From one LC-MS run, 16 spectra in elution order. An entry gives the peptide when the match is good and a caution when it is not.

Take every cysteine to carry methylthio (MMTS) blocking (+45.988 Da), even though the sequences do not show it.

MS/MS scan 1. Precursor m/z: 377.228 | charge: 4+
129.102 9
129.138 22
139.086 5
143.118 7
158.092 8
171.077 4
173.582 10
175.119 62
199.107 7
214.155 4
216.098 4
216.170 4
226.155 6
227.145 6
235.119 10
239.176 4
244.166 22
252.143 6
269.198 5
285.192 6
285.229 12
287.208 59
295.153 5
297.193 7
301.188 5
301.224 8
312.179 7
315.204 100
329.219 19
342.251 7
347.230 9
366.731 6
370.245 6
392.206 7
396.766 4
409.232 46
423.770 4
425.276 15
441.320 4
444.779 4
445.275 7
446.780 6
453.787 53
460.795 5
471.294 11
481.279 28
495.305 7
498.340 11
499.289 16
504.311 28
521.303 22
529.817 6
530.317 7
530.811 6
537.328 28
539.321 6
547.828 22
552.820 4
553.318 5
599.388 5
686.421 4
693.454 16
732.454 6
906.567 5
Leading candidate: no reliable match

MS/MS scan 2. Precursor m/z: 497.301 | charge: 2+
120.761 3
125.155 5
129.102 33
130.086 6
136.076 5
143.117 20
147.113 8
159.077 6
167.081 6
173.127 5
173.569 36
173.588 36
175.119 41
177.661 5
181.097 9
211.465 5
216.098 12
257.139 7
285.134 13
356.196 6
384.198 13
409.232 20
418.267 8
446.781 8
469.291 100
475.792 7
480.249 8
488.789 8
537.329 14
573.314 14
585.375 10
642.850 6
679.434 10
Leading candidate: no peptide assigned

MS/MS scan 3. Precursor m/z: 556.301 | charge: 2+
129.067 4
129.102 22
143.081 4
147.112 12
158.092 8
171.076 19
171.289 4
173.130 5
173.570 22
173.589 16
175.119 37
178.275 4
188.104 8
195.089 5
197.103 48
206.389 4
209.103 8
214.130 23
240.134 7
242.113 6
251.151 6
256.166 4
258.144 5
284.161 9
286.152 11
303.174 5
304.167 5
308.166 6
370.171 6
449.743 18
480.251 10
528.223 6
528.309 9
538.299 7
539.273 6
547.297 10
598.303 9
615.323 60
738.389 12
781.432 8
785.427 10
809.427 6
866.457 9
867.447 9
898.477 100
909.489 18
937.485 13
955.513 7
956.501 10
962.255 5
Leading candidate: RGGAPVDVNAR
Confidence in the match: unlikely
Other possibilities: AAAASPPSRQR (unlikely)
More than one peptide fits the precursor and some of the fragments.
Fragment assignments under the best match:
129.067 int(GA)
158.092 y1-NH3
175.119 y1
197.103 b2-NH3
214.130 b2
449.743 y9++
547.297 parent-H2O++
866.457 b9
898.477 y9
909.489 a10
937.485 b10
955.513 y10

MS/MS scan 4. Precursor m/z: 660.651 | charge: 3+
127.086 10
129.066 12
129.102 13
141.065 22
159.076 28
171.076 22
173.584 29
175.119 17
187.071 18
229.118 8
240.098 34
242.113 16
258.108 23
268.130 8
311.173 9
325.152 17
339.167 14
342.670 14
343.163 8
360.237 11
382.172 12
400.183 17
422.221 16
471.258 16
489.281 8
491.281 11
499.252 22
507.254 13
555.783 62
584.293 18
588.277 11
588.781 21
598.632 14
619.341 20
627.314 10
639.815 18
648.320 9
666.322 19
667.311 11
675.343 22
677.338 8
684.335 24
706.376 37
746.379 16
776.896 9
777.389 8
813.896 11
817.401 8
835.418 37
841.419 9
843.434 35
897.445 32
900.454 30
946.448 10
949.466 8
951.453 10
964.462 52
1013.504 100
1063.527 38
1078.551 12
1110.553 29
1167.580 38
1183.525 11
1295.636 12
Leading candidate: TEEATKEQVEESGAGSSLK
Confidence in the match: probable
Backbone bonds with an ion: 6 of 18
Source protein: Golgb1 protein (Golgb1, B2RWW2)
Fragment assignments:
129.102 y1-H2O
491.281 y5
619.341 y7
706.376 y8
817.401 y9-H2O
835.418 y9
946.448 y10-H2O
964.462 y10
1063.527 y11

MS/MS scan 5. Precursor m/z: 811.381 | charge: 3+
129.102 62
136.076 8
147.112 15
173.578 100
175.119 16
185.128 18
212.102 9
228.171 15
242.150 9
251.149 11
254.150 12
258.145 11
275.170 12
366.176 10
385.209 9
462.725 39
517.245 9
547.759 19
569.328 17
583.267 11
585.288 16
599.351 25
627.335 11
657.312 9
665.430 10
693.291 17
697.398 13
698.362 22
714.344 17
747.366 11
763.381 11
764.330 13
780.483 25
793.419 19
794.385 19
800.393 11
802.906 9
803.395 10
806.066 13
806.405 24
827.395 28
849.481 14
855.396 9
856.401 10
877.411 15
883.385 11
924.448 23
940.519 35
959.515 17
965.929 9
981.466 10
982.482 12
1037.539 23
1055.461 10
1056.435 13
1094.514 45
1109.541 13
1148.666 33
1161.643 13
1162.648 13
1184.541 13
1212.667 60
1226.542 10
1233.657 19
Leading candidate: unknown

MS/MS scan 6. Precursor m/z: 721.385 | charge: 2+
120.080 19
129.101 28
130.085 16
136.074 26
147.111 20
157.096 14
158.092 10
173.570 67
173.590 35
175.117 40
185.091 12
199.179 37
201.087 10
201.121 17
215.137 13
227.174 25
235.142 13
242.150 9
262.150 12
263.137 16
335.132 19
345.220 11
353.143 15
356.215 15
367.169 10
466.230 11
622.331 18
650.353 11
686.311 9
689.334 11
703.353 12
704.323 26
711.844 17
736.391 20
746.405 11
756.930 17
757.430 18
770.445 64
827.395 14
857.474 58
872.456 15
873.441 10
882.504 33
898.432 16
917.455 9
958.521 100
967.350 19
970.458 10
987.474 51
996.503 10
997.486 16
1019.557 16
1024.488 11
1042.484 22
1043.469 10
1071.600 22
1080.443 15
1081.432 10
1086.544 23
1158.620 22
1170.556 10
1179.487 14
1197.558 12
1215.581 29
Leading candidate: no confident match

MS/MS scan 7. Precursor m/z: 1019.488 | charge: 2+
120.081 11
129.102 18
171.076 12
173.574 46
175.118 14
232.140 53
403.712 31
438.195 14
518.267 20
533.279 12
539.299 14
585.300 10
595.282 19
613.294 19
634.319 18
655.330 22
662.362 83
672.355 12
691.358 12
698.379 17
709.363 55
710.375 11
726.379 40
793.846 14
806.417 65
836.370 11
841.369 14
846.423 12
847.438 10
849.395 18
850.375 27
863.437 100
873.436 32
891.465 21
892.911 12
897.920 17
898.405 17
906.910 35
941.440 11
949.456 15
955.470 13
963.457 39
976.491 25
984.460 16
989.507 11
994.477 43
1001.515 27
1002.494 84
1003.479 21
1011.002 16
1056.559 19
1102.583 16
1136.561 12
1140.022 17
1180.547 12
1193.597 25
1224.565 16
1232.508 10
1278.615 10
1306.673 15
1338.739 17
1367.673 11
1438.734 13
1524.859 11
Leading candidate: no confident match

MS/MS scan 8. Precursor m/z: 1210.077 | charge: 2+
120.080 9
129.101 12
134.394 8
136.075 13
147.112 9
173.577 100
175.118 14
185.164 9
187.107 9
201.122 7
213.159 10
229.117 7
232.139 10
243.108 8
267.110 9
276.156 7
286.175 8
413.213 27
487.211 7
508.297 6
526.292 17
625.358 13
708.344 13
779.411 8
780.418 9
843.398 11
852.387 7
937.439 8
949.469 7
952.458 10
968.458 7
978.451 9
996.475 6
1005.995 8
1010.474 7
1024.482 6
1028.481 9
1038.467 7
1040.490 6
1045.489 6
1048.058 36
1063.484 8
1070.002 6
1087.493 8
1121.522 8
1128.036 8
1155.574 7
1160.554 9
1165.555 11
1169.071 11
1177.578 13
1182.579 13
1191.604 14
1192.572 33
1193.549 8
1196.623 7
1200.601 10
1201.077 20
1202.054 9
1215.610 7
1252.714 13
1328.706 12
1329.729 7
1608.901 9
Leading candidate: unknown

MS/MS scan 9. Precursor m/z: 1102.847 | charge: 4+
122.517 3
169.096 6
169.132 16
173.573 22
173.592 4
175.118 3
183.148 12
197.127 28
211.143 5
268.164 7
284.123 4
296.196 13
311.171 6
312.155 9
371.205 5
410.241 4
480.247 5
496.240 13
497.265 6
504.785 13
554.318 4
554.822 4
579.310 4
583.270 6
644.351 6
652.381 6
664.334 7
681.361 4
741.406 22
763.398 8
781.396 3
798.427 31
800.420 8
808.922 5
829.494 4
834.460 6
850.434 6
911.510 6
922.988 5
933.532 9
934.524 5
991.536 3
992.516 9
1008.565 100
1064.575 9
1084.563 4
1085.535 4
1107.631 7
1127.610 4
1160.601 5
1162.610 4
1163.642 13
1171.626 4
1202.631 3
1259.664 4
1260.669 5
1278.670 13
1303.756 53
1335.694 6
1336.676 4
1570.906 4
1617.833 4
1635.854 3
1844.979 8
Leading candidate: no confident match

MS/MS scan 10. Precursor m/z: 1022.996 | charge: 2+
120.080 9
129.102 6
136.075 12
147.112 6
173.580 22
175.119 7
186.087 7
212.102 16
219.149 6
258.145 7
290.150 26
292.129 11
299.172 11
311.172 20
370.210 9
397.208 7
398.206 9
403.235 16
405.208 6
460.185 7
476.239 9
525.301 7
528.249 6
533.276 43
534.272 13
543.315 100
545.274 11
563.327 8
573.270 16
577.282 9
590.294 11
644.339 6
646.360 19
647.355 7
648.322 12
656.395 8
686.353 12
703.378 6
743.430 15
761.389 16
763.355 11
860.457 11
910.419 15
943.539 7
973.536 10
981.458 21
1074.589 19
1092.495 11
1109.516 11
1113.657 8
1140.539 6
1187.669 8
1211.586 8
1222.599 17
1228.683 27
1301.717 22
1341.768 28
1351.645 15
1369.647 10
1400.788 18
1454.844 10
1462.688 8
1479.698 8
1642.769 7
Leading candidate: no confident match

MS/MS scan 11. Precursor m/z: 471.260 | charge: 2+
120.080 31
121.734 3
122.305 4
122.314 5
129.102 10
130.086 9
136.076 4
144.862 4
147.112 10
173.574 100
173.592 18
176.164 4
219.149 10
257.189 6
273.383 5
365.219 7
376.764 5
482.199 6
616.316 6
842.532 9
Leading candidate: unidentified

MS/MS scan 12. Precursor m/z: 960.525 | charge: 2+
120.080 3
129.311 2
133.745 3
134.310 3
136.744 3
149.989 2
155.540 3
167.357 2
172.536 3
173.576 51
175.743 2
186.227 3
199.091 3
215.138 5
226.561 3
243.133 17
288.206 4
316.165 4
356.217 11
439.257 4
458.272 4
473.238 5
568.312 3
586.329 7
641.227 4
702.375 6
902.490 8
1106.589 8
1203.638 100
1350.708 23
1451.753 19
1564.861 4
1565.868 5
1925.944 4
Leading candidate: unassigned

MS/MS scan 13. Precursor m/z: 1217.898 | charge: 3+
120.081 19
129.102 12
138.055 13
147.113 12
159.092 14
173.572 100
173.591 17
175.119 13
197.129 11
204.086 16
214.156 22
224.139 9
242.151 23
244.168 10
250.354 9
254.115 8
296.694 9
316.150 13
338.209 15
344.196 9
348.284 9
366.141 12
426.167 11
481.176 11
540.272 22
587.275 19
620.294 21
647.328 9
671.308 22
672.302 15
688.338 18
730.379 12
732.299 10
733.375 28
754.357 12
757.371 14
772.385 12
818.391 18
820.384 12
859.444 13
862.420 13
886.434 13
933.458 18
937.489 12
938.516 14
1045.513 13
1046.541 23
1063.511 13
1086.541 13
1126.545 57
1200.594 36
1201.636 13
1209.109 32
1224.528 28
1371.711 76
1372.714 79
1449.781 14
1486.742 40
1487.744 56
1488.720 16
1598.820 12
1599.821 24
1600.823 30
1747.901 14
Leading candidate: unknown
A peptide near this m/z would explain some peaks: QILSDMFIDPDLLAELSEEQK/2 at m/z 1217.60, with y1 147.113, b2 242.151, b6 688.338, y6 733.375, y7 862.420, y8 933.458, y9 1046.541, b9 1063.511, y14 1599.821

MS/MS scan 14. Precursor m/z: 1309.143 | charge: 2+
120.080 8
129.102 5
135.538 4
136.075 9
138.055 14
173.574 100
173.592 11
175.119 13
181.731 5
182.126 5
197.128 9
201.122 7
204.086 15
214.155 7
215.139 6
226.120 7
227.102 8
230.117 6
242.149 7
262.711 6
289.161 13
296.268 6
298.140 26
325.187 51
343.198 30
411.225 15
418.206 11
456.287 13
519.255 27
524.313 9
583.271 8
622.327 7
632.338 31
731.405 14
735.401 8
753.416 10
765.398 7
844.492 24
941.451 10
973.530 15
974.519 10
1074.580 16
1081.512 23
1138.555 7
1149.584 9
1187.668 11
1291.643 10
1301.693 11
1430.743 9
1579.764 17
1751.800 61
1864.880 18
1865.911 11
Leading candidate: LTQLPEAIGDCENLTELVLTENR
Confidence in the match: confident
Backbone bonds with an ion: 18 of 22
Source protein: Leucine-rich repeat-containing protein 1 (Lrrc1, Q80VQ1)
Fragment assignments:
175.119 y1
197.128 b2-H2O
214.155 int(QL-CO)
215.139 b2
227.102 int(PE)
242.149 int(QL)
289.161 y2
298.140 int(PEA)
325.187 b3-H2O
343.198 b3
411.225 int(LPEA)
418.206 y3
456.287 b4
519.255 y4
583.271 int(PEAIGD)
632.338 y5
731.405 y6
735.401 b7-H2O
753.416 b7
844.492 y7
973.530 y8
1074.580 y9
1081.512 y19++
1187.668 y10
1301.693 y11
1430.743 y12
1579.764 y13
1751.800 y15
1864.880 y16

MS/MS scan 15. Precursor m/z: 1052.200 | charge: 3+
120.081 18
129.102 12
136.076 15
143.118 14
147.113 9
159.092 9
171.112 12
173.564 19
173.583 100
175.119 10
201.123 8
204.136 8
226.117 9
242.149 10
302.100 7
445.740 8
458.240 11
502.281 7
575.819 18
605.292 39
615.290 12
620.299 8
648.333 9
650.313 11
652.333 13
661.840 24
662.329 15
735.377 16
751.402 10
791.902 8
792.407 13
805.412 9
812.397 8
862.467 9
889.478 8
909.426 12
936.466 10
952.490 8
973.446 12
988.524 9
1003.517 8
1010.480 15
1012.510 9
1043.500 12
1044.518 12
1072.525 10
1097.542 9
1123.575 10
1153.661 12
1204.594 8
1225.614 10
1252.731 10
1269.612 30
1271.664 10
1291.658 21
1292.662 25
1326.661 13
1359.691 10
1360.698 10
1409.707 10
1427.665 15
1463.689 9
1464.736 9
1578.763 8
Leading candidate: not identified

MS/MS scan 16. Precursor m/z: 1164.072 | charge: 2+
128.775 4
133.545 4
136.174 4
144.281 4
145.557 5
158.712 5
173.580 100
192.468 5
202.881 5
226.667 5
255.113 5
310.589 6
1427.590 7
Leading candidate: YVKQDENSICNSLLWLVEK
Confidence in the match: possible
Fragment assignments:
1427.590 b12

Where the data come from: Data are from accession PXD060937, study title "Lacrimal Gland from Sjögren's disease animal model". The sample material stems from Mus musculus. Sample details: material: lacrimal gland; strain: BALB/c; health: healthy control; time: 38 weeks of age; extract: urea lysate, S-Trap tryptic digest. Digestion protease: trypsin. Note that the data were acquired on Orbitrap Fusion ETD with HCD fragmentation.